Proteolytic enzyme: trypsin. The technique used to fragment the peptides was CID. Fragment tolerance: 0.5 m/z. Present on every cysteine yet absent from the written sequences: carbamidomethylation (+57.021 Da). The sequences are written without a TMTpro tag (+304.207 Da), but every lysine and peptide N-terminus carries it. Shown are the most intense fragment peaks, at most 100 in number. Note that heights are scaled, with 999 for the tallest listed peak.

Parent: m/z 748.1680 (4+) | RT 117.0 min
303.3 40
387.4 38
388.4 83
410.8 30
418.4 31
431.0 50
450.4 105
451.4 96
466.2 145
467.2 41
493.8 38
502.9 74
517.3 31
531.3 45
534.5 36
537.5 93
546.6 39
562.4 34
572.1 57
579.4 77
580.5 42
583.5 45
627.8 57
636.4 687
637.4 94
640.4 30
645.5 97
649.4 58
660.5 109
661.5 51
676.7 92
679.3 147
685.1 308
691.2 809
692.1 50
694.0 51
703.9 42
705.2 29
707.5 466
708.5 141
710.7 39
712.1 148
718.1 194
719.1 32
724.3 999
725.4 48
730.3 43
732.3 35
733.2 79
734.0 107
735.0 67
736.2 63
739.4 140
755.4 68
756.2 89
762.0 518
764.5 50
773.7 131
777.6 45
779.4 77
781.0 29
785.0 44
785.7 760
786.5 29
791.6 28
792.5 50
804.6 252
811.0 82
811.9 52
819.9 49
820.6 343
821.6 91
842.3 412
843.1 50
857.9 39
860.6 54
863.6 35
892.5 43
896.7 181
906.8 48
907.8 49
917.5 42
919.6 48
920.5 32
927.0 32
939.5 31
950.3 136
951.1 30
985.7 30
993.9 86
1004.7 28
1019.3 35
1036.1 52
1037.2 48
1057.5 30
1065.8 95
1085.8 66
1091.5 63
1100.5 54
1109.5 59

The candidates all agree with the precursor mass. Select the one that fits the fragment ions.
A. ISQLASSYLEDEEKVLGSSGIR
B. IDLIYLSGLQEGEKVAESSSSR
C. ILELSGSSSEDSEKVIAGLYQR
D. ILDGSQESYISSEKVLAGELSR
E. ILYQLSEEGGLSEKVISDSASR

Best fit: C

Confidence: secure
Fragment matches: 303.3 y_2; 418.4 b_1; 466.2 y_3; 467.2 y_3 13C; 579.4 y_4; 636.4 y_5; 637.4 y_5 13C; 660.5 b_3; 661.5 b_3 13C; 676.7 y_9^2; 707.5 y_6; 708.5 y_6 13C; 712.1 b_11^2; 773.7 b_4; 811.0 b_13-H2O^2; 820.6 y_7; 821.6 y_7 13C; 842.3 y_12^2; 860.6 b_5; 919.6 y_8; 920.5 y_8 13C; 950.3 y_14^2; 993.9 y_15^2; 1004.7 b_7; 1065.8 y_17^2